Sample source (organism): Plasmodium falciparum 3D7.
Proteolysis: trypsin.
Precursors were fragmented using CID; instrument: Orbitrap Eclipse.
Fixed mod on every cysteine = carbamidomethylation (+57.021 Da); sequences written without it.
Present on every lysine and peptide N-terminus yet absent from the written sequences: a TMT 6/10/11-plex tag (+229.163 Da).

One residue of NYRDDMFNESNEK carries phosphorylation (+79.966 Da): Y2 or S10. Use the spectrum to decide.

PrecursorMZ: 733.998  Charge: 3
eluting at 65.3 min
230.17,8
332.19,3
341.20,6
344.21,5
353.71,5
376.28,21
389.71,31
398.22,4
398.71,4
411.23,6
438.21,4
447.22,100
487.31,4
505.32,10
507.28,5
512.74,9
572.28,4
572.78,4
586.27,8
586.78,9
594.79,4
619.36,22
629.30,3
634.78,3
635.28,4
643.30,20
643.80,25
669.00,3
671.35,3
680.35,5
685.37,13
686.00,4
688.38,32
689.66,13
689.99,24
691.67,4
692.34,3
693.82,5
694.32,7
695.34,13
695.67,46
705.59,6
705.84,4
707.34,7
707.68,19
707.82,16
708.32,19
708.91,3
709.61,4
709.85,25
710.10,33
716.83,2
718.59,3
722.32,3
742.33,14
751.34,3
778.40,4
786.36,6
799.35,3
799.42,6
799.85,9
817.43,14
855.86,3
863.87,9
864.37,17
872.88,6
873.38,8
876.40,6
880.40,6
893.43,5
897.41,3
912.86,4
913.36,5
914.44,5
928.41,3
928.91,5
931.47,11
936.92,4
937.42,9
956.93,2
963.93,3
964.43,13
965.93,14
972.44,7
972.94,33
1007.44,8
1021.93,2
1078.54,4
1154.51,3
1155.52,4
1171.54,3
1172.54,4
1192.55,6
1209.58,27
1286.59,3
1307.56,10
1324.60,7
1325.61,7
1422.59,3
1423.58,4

The location is S10: NYRDDMFNES[Phospho]NEK. Agreement with b4^2+ at 389.71, b5^2+ at 447.22 and b8^2+ at 643.30 is found for S10 but not for Y2.

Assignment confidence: confident
Assigned peaks: 230.17: intact tag, 332.19: b3^2+, 344.21: b1, 376.28: y1, 389.71: b4^2+, 438.21: b5-18^2+, 447.22: b5^2+, 487.31: y2-18, 505.32: y2, 507.28: b2, 512.74: b6^2+, 586.27: b7^2+, 586.78: b7^2+ isotope, 619.36: y3, 634.78: b8-17^2+, 635.28: b8-17^2+ isotope, 643.30: b8^2+, 643.80: b8^2+ isotope, 688.38: y4-98, 707.82: b9^2+, 708.32: b9^2+ isotope, 742.33: b10-98^2+, 778.40: b4, 786.36: y4, 799.35: b11-98^2+, 817.43: y5-98, 863.87: b12-98^2+, 864.37: b12-98^2+ isotope, 876.40: b5-17, 893.43: b5, 912.86: b12^2+, 913.36: b12^2+ isotope, 931.47: y6-98, 1007.44: b6-17, 1078.54: y7-98, 1154.51: b7-17, 1155.52: b7-17 isotope, 1171.54: b7, 1172.54: b7 isotope, 1209.58: y8-98, 1307.56: y8, 1324.60: y9-98, 1325.61: y9-98 isotope, 1422.59: y9, 1423.58: y9 isotope